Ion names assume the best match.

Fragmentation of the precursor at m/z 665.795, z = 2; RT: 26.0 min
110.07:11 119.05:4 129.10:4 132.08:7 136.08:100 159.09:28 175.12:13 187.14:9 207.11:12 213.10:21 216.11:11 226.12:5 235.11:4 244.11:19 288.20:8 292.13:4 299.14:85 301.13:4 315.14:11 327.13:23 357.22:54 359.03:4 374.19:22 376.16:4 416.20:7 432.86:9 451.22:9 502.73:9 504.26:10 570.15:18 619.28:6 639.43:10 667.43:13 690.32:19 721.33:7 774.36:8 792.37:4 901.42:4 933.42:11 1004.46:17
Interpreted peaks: 213.10 [y(2) +HG], 376.16 [y(3) +Y], 504.26 [y(4) +K], 619.28 [y(5) +D], 690.32 [y(6) +A], 933.42 [y(8) +GW], 1004.46 [y(9) +A], 502.73 [y(9) 2+], 327.13 [b(2) +YY], 299.14 [a(2)], 207.11 [int. YA-CO], 216.11 [int. GW-CO], 235.11 [int. YA], 244.11 [int. GW], 292.13 [int. YAG], 301.13 [int. YH], 315.14 [int. AGW], 110.07 [imm. H], 136.08 [imm. Y], 159.09 [imm. W]
Likeliest peptide: YYAGWADKYHG [0.99]
Chemical formula: C64H79N15O17; Species: Homo sapiens; Order not shown by the fragments: G4-W5, H10-G11

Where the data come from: Taxonomy: Homo sapiens. Peptide fragmentation: HCD.